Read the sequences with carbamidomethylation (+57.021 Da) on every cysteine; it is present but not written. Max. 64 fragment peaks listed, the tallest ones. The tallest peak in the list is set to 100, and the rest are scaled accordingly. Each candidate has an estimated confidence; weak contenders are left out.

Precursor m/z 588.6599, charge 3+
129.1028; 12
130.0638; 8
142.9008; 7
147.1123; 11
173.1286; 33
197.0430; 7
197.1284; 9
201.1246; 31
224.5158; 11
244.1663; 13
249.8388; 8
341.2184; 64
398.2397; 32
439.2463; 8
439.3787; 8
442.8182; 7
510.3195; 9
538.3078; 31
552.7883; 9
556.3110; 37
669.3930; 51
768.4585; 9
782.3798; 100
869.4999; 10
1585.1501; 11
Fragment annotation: 147.11 -> y1+, 244.17 -> y2+, 341.22 -> y3+, 398.24 -> y4+, 556.31 -> y6+, 669.39 -> y7+, 768.46 -> y8+, 869.50 -> y9+, 439.25 -> b5+, 538.31 -> b6+, 782.38 -> b8+, 129.10 -> y1-H2O+, 173.13 -> int(TV-CO), 201.12 -> int(TV)
Peptide call: RAPGGVEDITVISAGPPK - confident, 99%
Precursor error: +0.1 ppm
Matched intensity: 82%
Cleavages seen: 11 of 17
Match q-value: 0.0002
Neutral mass: 1762.958 Da
Stretches of unproven order: R1-G5, E7-D8, S13-A14

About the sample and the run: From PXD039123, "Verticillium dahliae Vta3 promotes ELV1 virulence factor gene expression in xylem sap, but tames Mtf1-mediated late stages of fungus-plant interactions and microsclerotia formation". Organism: Verticillium dahliae JR2. Sample details: strain: JR2; material: mycelium; medium: potato dextrose medium; time: 5 days growth; extract: GFP-Trap pull-down eluate. The peptides come from proteins digested with trypsin. Analysis was carried out on Q Exactive HF. Processing: isotope clusters collapsed and converted to charge 1; other peaks left as measured.